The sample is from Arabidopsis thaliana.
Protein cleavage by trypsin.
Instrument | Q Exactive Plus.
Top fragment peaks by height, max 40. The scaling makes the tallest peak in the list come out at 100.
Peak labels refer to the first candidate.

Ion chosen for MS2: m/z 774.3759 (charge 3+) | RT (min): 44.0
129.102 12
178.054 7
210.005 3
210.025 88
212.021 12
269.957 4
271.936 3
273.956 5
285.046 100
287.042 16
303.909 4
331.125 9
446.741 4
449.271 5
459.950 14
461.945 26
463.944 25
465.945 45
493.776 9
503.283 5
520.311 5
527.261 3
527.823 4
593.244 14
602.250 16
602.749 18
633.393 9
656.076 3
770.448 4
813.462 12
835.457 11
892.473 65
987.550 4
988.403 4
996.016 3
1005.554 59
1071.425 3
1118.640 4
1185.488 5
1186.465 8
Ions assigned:
449.271  y4
520.311  y5
633.393  y6
835.457  y8
892.473  y9
446.741  y9²⁺
1005.554  y10
503.283  y10²⁺
1118.640  y11
996.016  y19²⁺
331.125  b3
988.403  b9
602.250  b11²⁺
129.102  y1-H2O
987.550  y10-H2O
1185.488  b11-H2O
1186.465  b11-NH3
593.244  b11-H2O²⁺
602.749  b11²⁺ iso1
Suggested sequence: (carb)-ASEANDKNDNTIIGSDLASSKK
Confidence: 35%
Precursor neutral mass: 2320.106 Da